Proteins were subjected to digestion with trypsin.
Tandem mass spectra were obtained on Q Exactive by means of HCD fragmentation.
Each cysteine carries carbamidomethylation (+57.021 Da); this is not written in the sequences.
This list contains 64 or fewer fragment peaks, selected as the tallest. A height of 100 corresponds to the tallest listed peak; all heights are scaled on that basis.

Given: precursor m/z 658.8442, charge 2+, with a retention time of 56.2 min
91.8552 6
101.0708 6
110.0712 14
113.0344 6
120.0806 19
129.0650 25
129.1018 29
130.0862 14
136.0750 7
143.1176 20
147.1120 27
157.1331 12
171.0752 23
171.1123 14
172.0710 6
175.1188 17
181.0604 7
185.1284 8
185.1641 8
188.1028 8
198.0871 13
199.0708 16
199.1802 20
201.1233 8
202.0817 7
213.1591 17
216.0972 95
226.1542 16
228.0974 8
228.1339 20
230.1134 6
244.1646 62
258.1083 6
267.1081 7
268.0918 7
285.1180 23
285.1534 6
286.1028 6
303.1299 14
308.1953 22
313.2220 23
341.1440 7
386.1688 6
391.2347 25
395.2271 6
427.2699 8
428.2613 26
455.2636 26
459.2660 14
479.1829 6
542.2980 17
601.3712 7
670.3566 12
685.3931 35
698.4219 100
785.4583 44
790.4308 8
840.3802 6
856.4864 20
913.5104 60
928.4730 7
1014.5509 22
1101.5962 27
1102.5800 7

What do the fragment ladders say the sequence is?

Neutral precursor mass: 1315.674 Da, from m/z 658.8442 at charge 2+.

Here is the y series, read from the C-terminus and starting from water plus a proton (19.018):
y1 147.1120: +128.0942 = K
y2 244.1646: +97.0526 = P
y3 391.2347: +147.0701 = F
y5 601.3712: +210.1365 = a gap, perhaps L/I + P
y6 698.4219: +97.0507 = P
y7 785.4583: +87.0364 = S
y8 856.4864: +71.0281 = A
y9 913.5104: +57.0240 = G
y10 1014.5509: +101.0405 = T
y11 1101.5962: +87.0453 = S
Whole peptide (MH+) minus the last y ion: 215.08 = a gap, perhaps N + T, or Q + S

b series | from N-terminus | start H+ (1.007):
b2 216.0972: +215.0899 = a gap, perhaps N + T, or Q + S
b3 303.1299: +87.0327 = S

The steps fix (215.0899 Da)STGASP(210.1365 Da)FPK, where a mass stands for residues that they leave open.

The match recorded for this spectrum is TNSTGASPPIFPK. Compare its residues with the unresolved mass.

- TN: calculated 215.091, observed 215.0899
- PI: calculated 210.137, observed 210.1365
Whole peptide: calculated 1315.677 Da, measured 1315.674.

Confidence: confident
Labelled peaks: 147.11 = y(1) +K, 244.16 = y(2) +P, 391.23 = y(3) +F, 601.37 = y(5) +PI, 698.42 = y(6) +P, 785.46 = y(7) +S, 856.49 = y(8) +A, 913.51 = y(9) +G, 1014.55 = y(10) +T, 1101.60 = y(11) +S, 216.10 = b(2) +TN, 303.13 = b(3) +S, 129.10 = y(1)-H2O, 130.09 = y(1)-NH3, 226.15 = y(2)-H2O, 542.30 = y(11)-H2O^2, 198.09 = b(2)-H2O, 199.07 = b(2)-NH3, 285.12 = b(3)-H2O, 286.10 = b(3)-NH3, 386.17 = b(4)-H2O, 188.10 = a(2), 101.07 = internal GA-CO, 129.07 = internal GA, 202.08 = internal NS, 230.11 = internal TGA, 308.20 = internal PPI, 395.23 = internal SPPI, 455.26 = internal PPIF, 120.08 = immonium F